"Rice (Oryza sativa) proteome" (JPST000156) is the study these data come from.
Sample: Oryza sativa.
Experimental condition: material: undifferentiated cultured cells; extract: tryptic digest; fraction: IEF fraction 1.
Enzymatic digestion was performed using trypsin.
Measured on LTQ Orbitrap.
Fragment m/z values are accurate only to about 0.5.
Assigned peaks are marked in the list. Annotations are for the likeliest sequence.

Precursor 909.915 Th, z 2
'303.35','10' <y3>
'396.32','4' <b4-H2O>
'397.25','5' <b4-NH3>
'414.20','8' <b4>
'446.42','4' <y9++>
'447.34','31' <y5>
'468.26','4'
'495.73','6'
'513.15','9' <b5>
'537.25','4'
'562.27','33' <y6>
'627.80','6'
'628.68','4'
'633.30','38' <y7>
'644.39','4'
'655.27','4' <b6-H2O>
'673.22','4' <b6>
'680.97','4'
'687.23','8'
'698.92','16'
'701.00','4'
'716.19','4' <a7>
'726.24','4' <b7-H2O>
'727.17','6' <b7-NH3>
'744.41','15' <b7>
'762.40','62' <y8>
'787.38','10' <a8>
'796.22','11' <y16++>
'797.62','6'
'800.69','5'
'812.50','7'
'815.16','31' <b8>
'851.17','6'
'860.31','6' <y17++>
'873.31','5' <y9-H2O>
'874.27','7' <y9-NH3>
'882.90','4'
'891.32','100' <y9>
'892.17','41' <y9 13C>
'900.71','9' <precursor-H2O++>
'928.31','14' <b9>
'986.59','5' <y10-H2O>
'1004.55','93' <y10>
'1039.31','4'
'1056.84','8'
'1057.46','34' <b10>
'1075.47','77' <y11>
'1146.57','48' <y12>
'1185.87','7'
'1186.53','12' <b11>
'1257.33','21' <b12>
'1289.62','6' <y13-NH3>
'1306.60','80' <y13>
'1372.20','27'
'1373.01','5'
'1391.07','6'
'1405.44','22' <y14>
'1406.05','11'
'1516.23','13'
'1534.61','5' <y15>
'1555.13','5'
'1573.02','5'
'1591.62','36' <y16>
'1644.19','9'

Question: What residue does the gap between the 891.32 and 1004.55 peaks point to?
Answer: They sit 113.23 apart, and that matches leucine or isoleucine (L/I) (residue mass 113.08).

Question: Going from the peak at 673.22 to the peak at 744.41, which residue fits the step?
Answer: Observed 71.19, residue mass 71.04, matched to alanine (A).

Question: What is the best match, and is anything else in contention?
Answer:
1. VQGEVC(cam)AALEEADGSGAR, secure, 99%

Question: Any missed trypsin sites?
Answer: No site was missed.

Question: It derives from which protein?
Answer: Oxygen-dependent coproporphyrinogen-III oxidase, chloroplastic (CPX, Q7XPL2), residues 94 to 111 (shared; other genes: 1).

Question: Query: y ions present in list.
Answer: y3, y5, y6, y7, y8, y9, y10, y11, y12, y13, y14, y15, y16 and y17.

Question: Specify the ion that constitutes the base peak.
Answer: The m/z 891.32 peak is y9, meaning the last 9 residues (EEADGSGAR), charge 1+.